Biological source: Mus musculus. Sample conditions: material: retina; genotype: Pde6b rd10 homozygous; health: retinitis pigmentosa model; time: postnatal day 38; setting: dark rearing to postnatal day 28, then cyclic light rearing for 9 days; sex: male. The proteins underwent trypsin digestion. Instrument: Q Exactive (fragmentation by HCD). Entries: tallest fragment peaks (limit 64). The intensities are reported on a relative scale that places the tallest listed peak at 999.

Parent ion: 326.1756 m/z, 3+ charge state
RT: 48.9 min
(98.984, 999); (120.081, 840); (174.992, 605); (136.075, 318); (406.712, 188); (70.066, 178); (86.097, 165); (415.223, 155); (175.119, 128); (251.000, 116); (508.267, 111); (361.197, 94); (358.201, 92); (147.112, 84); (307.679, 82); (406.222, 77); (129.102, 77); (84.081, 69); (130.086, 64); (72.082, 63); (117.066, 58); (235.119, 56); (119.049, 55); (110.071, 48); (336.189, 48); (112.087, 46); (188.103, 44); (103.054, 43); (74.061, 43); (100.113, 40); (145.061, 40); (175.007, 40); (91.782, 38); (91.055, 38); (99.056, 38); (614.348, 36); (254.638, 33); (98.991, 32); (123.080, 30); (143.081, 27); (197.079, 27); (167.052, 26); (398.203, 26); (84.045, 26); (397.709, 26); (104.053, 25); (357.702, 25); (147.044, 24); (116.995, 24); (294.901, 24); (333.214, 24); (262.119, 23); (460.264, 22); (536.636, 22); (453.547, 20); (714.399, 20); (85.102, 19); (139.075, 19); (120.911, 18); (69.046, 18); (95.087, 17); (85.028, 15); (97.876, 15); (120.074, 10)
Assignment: FNTPWRR, fairly confident, 90%
PTMs: none; Elemental formula: C45H65N15O10; Mass error: +1.1 ppm; Intensity explained: 32%; Cleavages seen: 4 of 6; Order not fixed by the main ion series: P4-R6
Peak labels:
(98.984, 999) none; (120.081, 840) imm F; (174.992, 605) none; (136.075, 318) none; (406.712, 188) y6-NH3++; (70.066, 178) imm P; (86.097, 165) none; (415.223, 155) y6++; (175.119, 128) y1; (251.000, 116) none; (508.267, 111) none; (361.197, 94) none; (358.201, 92) y5++; (147.112, 84) none; (307.679, 82) y4++; (406.222, 77) y6-H2O++; (129.102, 77) none; (84.081, 69) none; (130.086, 64) none; (72.082, 63) none; (117.066, 58) none; (235.119, 56) none; (119.049, 55) none; (110.071, 48) none; (336.189, 48) none; (112.087, 46) imm R-NH3; (188.103, 44) none; (103.054, 43) none; (74.061, 43) imm T; (100.113, 40) none; (145.061, 40) none; (175.007, 40) none; (91.782, 38) none; (91.055, 38) none; (99.056, 38) none; (614.348, 36) y4; (254.638, 33) none; (98.991, 32) none; (123.080, 30) none; (143.081, 27) none; (197.079, 27) none; (167.052, 26) none; (398.203, 26) none; (84.045, 26) none; (397.709, 26) none; (104.053, 25) none; (357.702, 25) none; (147.044, 24) none; (116.995, 24) none; (294.901, 24) none; (333.214, 24) none; (262.119, 23) b2; (460.264, 22) none; (536.636, 22) none; (453.547, 20) none; (714.399, 20) none; (85.102, 19) none; (139.075, 19) none; (120.911, 18) none; (69.046, 18) none; (95.087, 17) none; (85.028, 15) none; (97.876, 15) none; (120.074, 10) none